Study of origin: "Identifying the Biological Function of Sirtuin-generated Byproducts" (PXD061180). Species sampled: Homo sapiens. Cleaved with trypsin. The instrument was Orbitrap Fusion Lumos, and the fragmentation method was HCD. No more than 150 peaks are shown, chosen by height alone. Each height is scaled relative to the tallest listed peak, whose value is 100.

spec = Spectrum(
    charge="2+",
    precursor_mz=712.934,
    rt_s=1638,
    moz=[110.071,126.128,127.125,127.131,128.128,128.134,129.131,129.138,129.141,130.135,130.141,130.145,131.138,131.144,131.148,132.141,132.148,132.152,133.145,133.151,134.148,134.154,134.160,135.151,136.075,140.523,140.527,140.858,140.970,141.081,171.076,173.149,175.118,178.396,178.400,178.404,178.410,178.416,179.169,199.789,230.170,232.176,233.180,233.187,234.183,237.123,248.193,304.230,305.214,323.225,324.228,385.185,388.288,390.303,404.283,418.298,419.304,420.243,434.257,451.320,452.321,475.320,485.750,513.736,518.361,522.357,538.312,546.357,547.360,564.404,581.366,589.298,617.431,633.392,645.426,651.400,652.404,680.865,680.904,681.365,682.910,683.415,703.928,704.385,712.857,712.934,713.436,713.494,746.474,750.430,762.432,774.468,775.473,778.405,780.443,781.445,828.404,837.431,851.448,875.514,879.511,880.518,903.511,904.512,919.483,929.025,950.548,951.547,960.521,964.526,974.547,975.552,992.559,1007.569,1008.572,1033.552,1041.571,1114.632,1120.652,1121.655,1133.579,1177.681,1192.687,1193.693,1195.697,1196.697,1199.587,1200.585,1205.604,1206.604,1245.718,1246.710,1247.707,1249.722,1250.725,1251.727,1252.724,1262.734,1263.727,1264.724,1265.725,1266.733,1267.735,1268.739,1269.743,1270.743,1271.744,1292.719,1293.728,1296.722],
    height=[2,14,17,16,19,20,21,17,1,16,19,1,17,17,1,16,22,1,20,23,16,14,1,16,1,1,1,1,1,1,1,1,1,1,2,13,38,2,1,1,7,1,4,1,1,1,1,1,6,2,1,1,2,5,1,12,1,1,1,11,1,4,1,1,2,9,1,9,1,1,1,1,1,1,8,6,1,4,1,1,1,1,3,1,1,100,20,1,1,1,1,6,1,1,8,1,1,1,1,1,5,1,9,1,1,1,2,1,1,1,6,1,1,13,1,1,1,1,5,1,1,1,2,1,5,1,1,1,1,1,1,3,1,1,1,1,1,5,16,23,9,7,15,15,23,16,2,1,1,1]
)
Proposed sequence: [+304.2071]-LGAVEEAK[+304.2071]
Certainty: 0.99
Modifications: a TMTpro tag on the N-terminus and a TMTpro tag on K8; Molecular formula: C51[13C]14H111N11[15N]4O19; Matched intensity: 68%; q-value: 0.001; Precursor neutral mass: 1423.853 Da; Order not shown by the fragments: none
Peak identities:
* 451.320 = y1
* 522.357 = y2
* 651.400 = y3
* 780.443 = y4
* 879.511 = y5
* 950.548 = y6
* 1007.569 = y7
* 418.298 = b1
* 475.320 = b2
* 546.357 = b3
* 645.426 = b4
* 774.468 = b5
* 903.511 = b6
* 974.547 = b7
* 633.392 = y3-H2O
* 762.432 = y4-H2O
* 390.303 = a1
* 518.361 = a3
* 617.431 = a4
* 746.474 = a5
* 875.514 = a6
* 703.928 = prec-H2O^2
* 712.934 = prec^2
* 305.214 = tag ion
* 126.128 = tag reporter
* 127.125 = tag reporter
* 127.131 = tag reporter
* 128.128 = tag reporter
* 128.134 = tag reporter
* 129.131 = tag reporter
* 129.138 = tag reporter
* 129.141 = tag reporter
* 130.135 = tag reporter
* 130.141 = tag reporter
* 130.145 = tag reporter
* 131.138 = tag reporter
* 131.144 = tag reporter
* 131.148 = tag reporter
* 132.141 = tag reporter
* 132.148 = tag reporter
* 132.152 = tag reporter
* 133.145 = tag reporter
* 133.151 = tag reporter
* 134.148 = tag reporter
* 134.154 = tag reporter
* 134.160 = tag reporter
* 135.151 = tag reporter
* 419.304 = b1 13C
* 452.321 = y1 13C
* 547.360 = b3 13C
* 652.404 = y3 13C
* 713.436 = prec^2 13C
* 775.473 = b5 13C
* 781.445 = y4 13C
* 880.518 = y5 13C
* 904.512 = b6 13C
* 951.547 = y6 13C
* 975.552 = b7 13C
* 1008.572 = y7 13C